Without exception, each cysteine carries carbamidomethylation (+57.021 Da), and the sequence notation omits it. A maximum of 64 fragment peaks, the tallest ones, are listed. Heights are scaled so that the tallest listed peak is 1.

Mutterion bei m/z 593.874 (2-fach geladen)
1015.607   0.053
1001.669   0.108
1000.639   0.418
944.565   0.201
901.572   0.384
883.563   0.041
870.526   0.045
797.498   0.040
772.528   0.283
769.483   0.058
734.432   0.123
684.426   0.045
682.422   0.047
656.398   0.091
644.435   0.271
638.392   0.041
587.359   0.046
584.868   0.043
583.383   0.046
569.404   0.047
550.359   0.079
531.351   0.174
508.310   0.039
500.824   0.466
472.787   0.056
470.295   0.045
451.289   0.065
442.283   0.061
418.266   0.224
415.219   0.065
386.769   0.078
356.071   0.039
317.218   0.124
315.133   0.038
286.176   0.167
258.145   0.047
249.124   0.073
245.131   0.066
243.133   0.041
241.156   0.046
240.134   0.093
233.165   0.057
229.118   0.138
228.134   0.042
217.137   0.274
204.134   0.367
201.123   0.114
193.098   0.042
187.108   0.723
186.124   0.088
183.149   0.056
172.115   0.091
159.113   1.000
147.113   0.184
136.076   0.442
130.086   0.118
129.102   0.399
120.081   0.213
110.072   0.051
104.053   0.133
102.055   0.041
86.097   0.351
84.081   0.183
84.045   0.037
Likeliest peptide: SVVEKLITLGK
ID confidence: 99%
Monoisotopic mass: 1185.7333 Da; Intensity explained: 74%; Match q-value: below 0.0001; Organism: Staphylococcus aureus
Fragment matches: 159.113 a2 | 187.108 b2 | 500.824 y9²⁺ | 1000.639 y9 | 129.102 y1-H2O | 901.572 y8 | 204.134 y2 | 86.097 immonium L/I | 772.528 y7 | 644.435 y6 | 418.266 y4 | 147.113 y1 | 84.081 immonium K-NH3 | 531.351 y5 | 286.176 b3 | 229.118 internal VE | 317.218 y3 | 130.086 y1-NH3 | 201.123 internal VE-CO | 240.134 internal EK-H2O | 656.398 b6 | 186.124 y2-H2O | 550.359 y10²⁺ | 386.769 y7²⁺ | 415.219 b4 | 451.289 y8²⁺ | 442.283 y8-H2O²⁺ | 769.483 b7 | 258.145 internal EK | 870.526 b8 | 470.295 internal VEKL | 584.868 prec-H2O²⁺ | 102.055 immonium E | 638.392 b6-H2O | 883.563 y8-H2O | 84.045 immonium E-H2O

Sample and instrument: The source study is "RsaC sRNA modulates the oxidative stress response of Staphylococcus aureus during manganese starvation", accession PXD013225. Derived from Staphylococcus aureus. The sample: material: cytoplasmic proteins; method: label-free nanoLC-MS/MS. Digestion enzyme: trypsin.